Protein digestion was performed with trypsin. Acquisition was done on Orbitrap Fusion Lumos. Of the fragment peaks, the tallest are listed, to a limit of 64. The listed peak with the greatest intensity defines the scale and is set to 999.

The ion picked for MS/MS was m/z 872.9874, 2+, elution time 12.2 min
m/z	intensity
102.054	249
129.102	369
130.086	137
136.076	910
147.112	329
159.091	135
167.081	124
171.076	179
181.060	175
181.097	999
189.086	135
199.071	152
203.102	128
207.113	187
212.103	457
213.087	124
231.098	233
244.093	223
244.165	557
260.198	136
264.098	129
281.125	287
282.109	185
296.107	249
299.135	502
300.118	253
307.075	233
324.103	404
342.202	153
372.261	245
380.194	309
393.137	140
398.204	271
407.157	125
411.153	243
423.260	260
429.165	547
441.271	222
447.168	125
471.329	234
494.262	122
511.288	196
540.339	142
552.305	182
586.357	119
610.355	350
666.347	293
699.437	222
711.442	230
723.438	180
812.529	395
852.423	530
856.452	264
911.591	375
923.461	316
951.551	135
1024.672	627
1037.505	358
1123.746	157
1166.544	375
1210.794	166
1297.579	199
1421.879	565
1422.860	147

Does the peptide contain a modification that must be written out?
Yes. Present: carbamidomethylation on C2.

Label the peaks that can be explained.
y1+ +K = 147.112 | y2+ +P = 244.165 | y3+ +K = 372.261 | y4+ +V = 471.329 | y5+ +D = 586.357 | y6+ +I = 699.437 | y7+ +I = 812.529 | y8+ +V = 911.591 | y9+ +L = 1024.672 | y10+ +V = 1123.746 | y11+ +S = 1210.794 | y13+ +PN = 1421.879 | y13++ = 711.442 | b2+ +YC[Carbamidomethyl] = 324.103 | y1-H2O+ = 129.102 | y1-NH3+ = 130.086 | a2+ = 296.107 | PNS-H2O internal = 281.125 | PNS internal = 299.135 | IID internal = 342.202 | PNSV internal = 398.204 | VIID internal = 441.271 | PNSVL internal = 511.288 | PNSVLV internal = 610.355 | immonium Y = 136.076

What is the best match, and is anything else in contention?
YC[Carbamidomethyl]PNSVLVIIDVKPK 99%

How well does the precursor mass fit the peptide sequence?
Calculated m/z: 872.9869; error: +0.5 ppm.